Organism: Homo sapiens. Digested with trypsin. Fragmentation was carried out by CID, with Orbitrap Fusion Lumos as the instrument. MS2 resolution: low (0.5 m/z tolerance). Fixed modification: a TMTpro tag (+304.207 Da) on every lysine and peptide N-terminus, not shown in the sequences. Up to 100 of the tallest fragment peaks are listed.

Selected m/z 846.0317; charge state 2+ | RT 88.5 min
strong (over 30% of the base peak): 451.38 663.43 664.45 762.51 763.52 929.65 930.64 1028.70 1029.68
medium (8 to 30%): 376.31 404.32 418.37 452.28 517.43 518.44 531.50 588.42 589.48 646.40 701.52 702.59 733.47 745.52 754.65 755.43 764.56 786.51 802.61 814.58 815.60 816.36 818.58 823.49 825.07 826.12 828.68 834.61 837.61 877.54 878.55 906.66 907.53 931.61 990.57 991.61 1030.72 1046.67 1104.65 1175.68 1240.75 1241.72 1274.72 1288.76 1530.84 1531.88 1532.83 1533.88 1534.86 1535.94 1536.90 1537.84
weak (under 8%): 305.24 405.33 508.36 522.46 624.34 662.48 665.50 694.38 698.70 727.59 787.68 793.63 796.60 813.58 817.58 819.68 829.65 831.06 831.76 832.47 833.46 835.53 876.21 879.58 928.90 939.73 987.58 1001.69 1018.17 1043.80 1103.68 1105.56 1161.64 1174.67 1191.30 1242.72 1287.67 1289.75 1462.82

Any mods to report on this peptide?
No reportable modification.

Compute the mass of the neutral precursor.
Using (m/z − 1.00728) × 2, the mass is 1690.049 Da.

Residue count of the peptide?
Number of residues: 10.

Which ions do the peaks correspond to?
y1 +K = 451.38, y3 +PD = 663.43, y4 +V = 762.51, y5 +D = 877.54, y6 +L = 990.57, y7 +L = 1103.68, y8 +A = 1174.67, y9 +L = 1287.67, b1 +V = 404.32, b2 +L = 517.43, b3 +A = 588.42, b4 +L = 701.52, b5 +L = 814.58, b6 +D = 929.65, b7 +V = 1028.70, b9 +PD = 1240.75, y3-NH3 = 646.40, y4-NH3 = 745.52, b5-H2O = 796.60, a1 = 376.31, b1 13C = 405.33, y1 13C = 452.28, b2 13C = 518.44, b3 13C = 589.48, y3 13C = 664.45

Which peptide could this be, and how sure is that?
1. VLALLDVPDK (99%)

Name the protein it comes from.
Golgi-resident adenosine 3',5'-bisphosphate 3'-phosphatase (BPNT2, Q9NX62), residues 273 to 282.

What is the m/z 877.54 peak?
m/z 877.54 represents y5, namely the last 5 residues (DVPDK), charge 1+.